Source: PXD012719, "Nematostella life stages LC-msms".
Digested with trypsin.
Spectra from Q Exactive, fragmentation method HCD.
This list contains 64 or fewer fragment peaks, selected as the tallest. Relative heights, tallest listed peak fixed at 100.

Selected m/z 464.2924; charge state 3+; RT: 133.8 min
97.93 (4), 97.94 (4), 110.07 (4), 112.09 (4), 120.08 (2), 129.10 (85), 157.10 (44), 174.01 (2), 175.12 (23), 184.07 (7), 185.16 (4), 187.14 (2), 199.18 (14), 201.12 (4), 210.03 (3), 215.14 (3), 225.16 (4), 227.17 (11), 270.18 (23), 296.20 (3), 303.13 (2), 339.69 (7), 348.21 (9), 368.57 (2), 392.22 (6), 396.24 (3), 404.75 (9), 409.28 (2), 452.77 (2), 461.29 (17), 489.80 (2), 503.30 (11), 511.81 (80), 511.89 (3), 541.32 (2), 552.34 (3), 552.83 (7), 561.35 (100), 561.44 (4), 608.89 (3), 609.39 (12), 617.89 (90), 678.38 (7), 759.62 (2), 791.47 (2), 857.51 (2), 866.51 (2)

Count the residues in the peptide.
The peptide is 11 residues long.

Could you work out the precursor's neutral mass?
Multiplying (m/z − 1.00728) by 3 gives a neutral mass of 1389.855 Da.

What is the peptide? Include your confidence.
{"(+43.01)-ILVTLLHNLRR": "85%", "anything else": "15%"}

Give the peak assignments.
immonium H	110.07
immonium R-NH3	112.09
a1	129.10
b1	157.10
y1	175.12
int. TL-CO	187.14
int. LL-CO	199.18
int. VT	201.12
int. TL	215.14
int. LL	227.17
b2	270.18
y5-NH3^2	339.69
y5^2	348.21
y6-NH3^2	396.24
y6^2	404.75
y7-NH3^2	452.77
y7^2	461.29
y8-NH3^2	503.30
y8^2	511.81
y4-NH3	541.32
y9-H2O^2	552.34
y9-NH3^2	552.83
y9^2	561.35
b10^2	608.89
y10^2	617.89
y5-NH3	678.38

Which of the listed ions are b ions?
b1, b2 and b10.

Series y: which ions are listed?
y1, y5, y6, y7, y8, y9 and y10.

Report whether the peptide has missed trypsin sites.
Cleavage did not occur after R10; the total is 1.

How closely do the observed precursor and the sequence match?
Calculated m/z 464.2929 implies an error of -1.1 ppm.